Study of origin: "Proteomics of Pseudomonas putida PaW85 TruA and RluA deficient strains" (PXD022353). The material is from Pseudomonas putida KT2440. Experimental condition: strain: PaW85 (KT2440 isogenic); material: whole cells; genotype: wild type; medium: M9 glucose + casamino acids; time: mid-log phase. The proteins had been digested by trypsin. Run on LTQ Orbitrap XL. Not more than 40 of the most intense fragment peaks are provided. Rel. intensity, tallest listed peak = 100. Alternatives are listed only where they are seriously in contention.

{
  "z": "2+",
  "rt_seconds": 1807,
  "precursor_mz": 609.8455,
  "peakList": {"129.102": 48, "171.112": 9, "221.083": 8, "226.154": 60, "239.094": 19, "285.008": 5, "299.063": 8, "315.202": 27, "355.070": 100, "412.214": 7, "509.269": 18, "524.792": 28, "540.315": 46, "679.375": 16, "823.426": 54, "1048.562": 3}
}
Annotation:
m/z 129.102: y1-H2O+
m/z 171.112: b2+
m/z 226.154: int. PK
m/z 315.202: y3+
m/z 412.214: y8++
m/z 509.269: int. PKPAD
m/z 524.792: y10++
m/z 540.315: y5+
m/z 679.375: b7+
m/z 823.426: y8+
m/z 1048.562: y10+
Best match: VAPKPADPQPAK
ID confidence: fairly confident
Modifications: none; Chemical formula: C55H91N15O16; Calculated monoisotopic mass: 1217.6768 Da; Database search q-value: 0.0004; Measured neutral mass: 1217.676 Da; Order taken from the database: V1-A2, P3-K4, P5-D7, P8-Q9, P10-K12